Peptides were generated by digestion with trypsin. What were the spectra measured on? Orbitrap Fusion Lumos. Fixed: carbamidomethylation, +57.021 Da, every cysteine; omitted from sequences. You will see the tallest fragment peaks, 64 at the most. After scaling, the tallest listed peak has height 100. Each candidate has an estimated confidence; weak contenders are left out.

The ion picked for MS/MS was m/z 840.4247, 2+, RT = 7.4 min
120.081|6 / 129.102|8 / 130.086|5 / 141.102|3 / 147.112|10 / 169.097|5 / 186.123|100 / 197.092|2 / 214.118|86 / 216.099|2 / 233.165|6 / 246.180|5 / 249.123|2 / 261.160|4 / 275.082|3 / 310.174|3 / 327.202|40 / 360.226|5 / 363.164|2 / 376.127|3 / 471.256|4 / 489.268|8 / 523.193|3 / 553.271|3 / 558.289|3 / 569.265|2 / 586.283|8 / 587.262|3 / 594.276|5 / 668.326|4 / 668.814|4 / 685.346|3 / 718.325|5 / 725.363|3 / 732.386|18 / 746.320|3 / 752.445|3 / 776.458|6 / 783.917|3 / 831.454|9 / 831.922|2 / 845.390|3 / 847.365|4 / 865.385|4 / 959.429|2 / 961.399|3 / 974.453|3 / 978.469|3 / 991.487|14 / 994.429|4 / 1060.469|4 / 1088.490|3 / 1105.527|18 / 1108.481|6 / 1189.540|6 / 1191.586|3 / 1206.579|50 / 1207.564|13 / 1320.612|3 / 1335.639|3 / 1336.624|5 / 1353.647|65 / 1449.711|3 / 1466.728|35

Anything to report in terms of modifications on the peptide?
No, nothing to report.

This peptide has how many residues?
The peptide has 14 residues.

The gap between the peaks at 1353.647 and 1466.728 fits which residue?
Between the peaks lies a gap of 113.081, matching leucine or isoleucine (L/I), for which the residue mass is 113.084.

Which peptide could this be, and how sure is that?
NVIFTNCVKDENVK (confident)

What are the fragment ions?
120.081 = imm F; 129.102 = y1-H2O; 130.086 = y1-NH3; 147.112 = y1; 186.123 = a2; 197.092 = b2-NH3; 214.118 = b2; 216.099 = internal-TN; 233.165 = internal-IF-CO; 246.180 = y2; 249.123 = internal-FT; 261.160 = internal-IF; 275.082 = internal-NC; 310.174 = b3-NH3; 327.202 = b3; 360.226 = y3; 363.164 = internal-FTN; 376.127 = internal-TNC; 471.256 = y4-H2O; 489.268 = y4; 523.193 = internal-FTNC; 553.271 = y9++; 558.289 = b5-NH3; 586.283 = y5-H2O; 587.262 = y5-NH3; 668.326 = y11-H2O++; 668.814 = y11-NH3++; 732.386 = y6; 831.454 = y7; 974.453 = y8-NH3; 991.487 = y8; 1105.527 = y9; 1189.540 = y10-NH3; 1191.586 = b10; 1206.579 = y10; 1320.612 = b11; 1335.639 = y11-H2O; 1336.624 = y11-NH3; 1353.647 = y11; 1449.711 = y12-NH3; 1466.728 = y12

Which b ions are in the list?
b2, b3, b10 and b11.

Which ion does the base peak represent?
Ion: a2. m/z: 186.123. Corresponds to the first 2 residues (NV), charge 1+, minus CO.

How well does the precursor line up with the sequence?
The error is 0.0 ppm relative to the theoretical m/z of 840.4247.

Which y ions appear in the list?
y1, y2, y3, y4, y6, y7, y8, y9, y10, y11 and y12.